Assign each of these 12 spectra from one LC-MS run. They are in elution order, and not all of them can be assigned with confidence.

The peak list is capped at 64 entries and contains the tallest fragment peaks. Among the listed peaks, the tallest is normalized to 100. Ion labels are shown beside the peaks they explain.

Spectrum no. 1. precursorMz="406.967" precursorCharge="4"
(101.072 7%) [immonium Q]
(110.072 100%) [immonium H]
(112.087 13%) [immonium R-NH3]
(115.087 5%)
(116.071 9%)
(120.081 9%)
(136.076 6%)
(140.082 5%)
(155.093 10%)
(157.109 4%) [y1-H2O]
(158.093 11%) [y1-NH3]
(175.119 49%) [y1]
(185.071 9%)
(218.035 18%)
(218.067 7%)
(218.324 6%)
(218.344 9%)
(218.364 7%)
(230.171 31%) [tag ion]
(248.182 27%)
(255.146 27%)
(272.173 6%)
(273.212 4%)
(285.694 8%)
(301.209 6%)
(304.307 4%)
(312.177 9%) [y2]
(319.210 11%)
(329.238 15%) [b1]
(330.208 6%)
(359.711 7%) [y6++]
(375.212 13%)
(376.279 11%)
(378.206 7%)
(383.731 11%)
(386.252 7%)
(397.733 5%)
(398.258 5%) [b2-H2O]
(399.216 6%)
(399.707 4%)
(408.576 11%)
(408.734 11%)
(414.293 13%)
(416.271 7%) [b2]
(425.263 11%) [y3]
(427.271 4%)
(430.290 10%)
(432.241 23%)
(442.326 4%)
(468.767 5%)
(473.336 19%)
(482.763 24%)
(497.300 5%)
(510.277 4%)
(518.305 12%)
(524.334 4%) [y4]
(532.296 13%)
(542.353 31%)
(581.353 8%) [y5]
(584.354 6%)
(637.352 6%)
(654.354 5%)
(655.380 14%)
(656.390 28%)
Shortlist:
1. [+229.1629]-VSTM[+15.9949]DQHGVLHR, probability 95%
Explained intensity: 35% | Cleavages seen: 8 of 11 | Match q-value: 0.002 | Protein's organism: Rattus norvegicus

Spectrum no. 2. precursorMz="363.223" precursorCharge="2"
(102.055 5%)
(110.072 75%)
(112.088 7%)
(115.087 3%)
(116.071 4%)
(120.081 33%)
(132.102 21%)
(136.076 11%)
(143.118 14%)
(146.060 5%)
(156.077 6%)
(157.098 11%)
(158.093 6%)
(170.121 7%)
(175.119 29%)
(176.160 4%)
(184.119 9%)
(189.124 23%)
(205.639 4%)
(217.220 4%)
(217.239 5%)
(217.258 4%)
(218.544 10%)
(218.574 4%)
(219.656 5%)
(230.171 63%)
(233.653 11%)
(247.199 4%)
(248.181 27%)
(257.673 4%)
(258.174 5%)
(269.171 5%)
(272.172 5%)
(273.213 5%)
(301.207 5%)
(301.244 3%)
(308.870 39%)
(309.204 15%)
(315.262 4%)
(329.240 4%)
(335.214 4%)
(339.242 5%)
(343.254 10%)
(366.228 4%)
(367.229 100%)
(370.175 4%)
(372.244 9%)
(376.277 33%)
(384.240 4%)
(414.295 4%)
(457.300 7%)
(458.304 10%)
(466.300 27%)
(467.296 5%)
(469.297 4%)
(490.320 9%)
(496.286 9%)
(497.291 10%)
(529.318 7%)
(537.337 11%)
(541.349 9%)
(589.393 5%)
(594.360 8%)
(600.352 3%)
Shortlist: unassigned

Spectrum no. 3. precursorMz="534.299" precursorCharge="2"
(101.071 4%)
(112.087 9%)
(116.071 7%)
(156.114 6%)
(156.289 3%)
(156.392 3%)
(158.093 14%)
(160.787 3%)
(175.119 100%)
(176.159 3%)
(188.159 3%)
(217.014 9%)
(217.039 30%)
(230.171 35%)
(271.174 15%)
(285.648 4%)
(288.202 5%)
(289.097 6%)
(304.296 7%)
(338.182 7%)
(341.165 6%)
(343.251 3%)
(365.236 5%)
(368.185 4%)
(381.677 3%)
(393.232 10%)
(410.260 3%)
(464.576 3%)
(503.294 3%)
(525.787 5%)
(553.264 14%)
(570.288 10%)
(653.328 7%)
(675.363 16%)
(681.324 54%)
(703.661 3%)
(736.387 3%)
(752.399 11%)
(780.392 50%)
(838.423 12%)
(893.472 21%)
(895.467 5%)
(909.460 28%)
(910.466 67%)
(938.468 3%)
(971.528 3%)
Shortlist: none found

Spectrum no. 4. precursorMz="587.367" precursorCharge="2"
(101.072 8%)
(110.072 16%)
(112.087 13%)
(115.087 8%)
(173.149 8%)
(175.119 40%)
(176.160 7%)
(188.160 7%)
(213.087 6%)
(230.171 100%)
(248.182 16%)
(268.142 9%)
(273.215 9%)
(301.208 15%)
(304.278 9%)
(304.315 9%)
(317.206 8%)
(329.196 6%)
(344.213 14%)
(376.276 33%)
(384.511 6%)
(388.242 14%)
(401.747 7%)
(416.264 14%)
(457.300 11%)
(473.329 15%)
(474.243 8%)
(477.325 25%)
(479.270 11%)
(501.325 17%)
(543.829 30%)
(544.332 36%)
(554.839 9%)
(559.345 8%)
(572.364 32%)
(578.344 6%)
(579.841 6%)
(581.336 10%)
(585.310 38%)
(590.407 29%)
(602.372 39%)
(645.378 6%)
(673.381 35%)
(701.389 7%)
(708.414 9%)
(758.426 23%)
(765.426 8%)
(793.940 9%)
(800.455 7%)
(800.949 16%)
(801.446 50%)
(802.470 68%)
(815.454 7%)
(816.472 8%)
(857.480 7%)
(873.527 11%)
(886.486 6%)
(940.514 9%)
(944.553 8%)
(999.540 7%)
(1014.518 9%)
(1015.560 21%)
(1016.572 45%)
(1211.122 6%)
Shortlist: unassigned

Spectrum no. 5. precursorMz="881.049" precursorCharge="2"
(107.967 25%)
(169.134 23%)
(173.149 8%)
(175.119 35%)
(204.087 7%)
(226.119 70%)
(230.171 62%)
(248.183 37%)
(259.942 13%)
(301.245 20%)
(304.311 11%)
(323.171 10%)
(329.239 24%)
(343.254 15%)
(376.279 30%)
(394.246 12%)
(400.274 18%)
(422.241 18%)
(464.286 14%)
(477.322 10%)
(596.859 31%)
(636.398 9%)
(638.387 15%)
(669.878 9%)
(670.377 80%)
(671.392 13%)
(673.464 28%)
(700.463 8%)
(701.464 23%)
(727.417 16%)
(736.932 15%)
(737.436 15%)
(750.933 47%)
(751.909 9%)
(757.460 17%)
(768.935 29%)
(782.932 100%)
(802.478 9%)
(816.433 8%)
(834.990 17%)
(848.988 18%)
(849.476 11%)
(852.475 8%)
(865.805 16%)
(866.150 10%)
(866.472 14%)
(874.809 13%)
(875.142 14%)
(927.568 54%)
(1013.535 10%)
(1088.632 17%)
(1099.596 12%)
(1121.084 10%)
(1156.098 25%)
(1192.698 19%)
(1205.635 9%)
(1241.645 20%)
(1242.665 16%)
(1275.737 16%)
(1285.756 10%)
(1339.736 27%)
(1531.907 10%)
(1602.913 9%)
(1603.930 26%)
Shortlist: no confident match

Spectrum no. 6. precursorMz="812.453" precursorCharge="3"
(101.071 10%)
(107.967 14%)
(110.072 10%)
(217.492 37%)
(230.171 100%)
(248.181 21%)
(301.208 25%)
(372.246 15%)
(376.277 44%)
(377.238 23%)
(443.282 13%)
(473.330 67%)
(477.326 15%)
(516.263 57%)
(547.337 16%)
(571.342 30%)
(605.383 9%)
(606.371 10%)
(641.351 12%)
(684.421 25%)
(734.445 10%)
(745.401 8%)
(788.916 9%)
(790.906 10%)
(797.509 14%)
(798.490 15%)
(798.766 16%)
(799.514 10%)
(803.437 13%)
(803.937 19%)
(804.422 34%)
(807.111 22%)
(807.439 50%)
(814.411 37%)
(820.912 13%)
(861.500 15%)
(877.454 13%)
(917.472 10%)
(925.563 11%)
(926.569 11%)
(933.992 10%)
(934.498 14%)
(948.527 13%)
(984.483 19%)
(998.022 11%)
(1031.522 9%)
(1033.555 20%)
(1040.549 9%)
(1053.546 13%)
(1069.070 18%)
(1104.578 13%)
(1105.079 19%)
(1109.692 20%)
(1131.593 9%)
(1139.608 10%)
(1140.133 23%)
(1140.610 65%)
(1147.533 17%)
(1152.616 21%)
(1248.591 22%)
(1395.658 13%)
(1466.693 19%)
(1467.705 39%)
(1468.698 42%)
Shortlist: no reliable match
Seems to contain ions of: [+229.1629]-FTYGGC[+57.0215]YGNK[+229.1629] [z=2] - y1 376.277, y3 547.337, b3 641.351, y7 984.483, y8 1147.533, y9 1248.591

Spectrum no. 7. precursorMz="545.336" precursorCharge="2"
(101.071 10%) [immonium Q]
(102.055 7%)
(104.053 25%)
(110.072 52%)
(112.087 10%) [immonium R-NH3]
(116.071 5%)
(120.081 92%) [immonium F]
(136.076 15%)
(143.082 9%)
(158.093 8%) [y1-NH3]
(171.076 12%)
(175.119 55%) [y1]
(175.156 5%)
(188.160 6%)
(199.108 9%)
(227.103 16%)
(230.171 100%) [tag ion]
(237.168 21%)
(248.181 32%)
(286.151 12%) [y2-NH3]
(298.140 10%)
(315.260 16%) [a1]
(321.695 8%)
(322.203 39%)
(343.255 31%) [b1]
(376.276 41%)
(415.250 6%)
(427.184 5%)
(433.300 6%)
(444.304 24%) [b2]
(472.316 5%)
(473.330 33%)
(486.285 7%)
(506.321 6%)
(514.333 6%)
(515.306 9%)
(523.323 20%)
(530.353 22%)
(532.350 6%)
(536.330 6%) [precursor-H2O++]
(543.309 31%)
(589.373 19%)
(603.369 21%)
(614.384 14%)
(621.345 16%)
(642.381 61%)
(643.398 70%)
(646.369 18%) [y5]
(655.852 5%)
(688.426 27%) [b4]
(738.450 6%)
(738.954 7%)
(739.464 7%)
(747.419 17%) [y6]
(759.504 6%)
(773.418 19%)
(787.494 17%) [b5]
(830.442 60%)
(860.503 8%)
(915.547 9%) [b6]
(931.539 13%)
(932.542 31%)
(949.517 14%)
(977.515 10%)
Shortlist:
1. [+229.1629]-LTPFVQR, probability 55%

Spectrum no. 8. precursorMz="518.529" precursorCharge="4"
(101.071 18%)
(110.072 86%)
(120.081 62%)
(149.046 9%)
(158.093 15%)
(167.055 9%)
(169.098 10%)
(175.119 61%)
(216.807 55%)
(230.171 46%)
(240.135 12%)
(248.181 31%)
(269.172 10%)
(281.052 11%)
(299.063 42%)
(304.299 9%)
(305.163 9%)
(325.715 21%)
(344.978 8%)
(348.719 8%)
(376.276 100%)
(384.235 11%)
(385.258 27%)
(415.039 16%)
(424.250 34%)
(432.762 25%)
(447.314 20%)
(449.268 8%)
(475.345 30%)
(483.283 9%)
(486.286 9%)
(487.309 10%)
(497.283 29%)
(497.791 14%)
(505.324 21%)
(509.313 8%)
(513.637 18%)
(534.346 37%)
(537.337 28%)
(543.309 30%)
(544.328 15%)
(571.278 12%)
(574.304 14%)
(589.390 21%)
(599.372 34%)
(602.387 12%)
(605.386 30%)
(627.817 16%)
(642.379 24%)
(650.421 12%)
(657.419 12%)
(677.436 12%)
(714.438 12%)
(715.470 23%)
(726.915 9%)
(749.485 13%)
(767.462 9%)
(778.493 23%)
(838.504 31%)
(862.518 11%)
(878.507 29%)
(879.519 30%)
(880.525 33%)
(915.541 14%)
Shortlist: no reliable match

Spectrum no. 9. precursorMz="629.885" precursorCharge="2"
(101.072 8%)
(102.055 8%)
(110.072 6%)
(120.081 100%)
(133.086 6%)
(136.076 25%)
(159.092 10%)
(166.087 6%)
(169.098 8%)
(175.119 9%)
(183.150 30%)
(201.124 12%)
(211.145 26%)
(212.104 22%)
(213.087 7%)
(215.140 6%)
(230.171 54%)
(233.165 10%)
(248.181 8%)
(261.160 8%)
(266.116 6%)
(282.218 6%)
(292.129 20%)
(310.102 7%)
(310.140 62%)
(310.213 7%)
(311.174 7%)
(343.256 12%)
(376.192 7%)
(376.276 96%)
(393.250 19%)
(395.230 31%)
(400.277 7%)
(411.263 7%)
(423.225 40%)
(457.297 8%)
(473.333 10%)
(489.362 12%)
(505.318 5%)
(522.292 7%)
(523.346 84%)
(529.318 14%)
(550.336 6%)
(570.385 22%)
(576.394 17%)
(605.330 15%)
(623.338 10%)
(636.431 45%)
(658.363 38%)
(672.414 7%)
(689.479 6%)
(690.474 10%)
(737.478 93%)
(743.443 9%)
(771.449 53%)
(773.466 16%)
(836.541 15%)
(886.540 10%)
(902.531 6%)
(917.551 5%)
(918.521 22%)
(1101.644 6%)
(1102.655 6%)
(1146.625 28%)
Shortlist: unidentified

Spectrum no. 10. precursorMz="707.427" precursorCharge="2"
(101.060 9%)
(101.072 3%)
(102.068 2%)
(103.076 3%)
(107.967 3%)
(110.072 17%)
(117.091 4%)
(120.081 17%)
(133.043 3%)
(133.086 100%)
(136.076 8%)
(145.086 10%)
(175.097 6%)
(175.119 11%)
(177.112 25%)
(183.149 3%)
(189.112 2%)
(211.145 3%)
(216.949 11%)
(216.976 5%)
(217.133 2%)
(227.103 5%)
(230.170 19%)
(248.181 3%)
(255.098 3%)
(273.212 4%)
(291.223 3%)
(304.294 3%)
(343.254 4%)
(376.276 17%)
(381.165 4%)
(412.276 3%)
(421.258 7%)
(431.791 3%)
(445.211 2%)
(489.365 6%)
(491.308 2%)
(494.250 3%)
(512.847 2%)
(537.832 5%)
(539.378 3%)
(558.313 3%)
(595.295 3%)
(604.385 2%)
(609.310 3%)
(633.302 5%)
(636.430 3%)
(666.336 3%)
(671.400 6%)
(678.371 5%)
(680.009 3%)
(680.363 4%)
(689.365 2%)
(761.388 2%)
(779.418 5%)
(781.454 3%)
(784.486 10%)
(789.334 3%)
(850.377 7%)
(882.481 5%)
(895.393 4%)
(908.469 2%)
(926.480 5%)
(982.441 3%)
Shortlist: unassigned

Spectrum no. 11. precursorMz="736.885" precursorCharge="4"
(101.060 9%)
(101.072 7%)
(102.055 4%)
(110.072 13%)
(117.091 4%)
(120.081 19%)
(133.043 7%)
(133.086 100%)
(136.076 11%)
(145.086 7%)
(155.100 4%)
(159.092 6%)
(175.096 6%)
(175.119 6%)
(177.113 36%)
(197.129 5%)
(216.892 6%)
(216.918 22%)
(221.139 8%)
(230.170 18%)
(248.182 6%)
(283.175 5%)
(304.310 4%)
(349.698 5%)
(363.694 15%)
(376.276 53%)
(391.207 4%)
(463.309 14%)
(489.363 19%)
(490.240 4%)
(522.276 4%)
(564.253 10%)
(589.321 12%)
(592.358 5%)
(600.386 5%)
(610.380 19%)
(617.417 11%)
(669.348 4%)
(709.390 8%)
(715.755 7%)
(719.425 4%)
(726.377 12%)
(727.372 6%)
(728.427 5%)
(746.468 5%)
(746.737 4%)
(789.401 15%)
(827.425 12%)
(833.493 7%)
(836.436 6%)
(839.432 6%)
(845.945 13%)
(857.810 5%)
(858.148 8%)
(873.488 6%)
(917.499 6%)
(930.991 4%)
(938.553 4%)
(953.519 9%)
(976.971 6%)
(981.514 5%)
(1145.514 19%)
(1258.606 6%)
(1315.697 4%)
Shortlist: unassigned

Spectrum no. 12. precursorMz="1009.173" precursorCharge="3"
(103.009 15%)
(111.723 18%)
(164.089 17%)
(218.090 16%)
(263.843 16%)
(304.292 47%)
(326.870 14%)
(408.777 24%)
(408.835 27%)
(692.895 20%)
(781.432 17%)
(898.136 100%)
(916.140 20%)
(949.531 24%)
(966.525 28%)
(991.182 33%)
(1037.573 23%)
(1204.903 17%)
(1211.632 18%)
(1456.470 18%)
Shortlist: no reliable match

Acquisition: This sample is of Rattus norvegicus origin. Conditions of this sample: material: adenohypophysis; multiplexed conditions: negative control and GnRH (gonadorelin) treated. Proteins were digested with trypsin. Acquisition details: instrument Q Exactive HF, fragmentation HCD.